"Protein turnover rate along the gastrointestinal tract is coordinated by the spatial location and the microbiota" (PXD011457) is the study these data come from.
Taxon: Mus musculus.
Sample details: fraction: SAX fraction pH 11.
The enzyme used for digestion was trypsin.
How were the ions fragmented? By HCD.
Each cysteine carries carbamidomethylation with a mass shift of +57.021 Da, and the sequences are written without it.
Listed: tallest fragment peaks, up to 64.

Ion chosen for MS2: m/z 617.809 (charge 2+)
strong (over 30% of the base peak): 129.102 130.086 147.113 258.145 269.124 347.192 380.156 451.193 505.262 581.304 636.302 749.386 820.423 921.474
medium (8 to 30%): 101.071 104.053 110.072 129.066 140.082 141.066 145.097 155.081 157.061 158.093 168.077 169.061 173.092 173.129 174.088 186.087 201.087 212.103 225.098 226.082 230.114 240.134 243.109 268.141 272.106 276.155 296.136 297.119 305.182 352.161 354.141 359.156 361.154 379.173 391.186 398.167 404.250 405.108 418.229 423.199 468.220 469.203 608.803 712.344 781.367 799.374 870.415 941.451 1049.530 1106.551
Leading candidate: QGGATALMSAAEK
Chance of being right: 0.99
Elemental formula: C50H87N15O19S
Theoretical neutral mass: 1233.6023 Da
Share of listed intensity explained: 73%
Backbone bonds with an ion: 12 of 12
Organism: Mus musculus
Neutral mass: 1233.603 Da
Marked peaks: y1 +K = 147.113, y2 +E = 276.155, y3 +A = 347.192, y4 +A = 418.229, y5 +S = 505.262, y6 +M = 636.302, y7 +L = 749.386, y8 +A = 820.423, y9 +T = 921.474, y11 +GA = 1049.530, y12 +G = 1106.551, b2 +QG = 186.087, b3 +G = 243.109, y1-H2O = 129.102, y1-NH3 = 130.086, y2-H2O = 258.145, b2-H2O = 168.077, b2-NH3 = 169.061, b3-H2O = 225.098, b3-NH3 = 226.082, b4-H2O = 296.136, b4-NH3 = 297.119, b5-NH3 = 398.167, b6-H2O = 468.220, b6-NH3 = 469.203, b7-H2O = 581.304, b8-H2O = 712.344, b9-H2O = 799.374, b10-H2O = 870.415, b11-H2O = 941.451, a1 = 101.071, a2 = 158.093, precursor-H2O^2 = 608.803, internal-GA = 129.066, internal-AT-CO = 145.097, internal-AT-H2O = 155.081, internal-AT = 173.092, internal-AE = 201.087, internal-GAT-H2O = 212.103, internal-GAT = 230.114, internal-SAAE = 359.156, internal-MSAA = 361.154, Imm-M = 104.053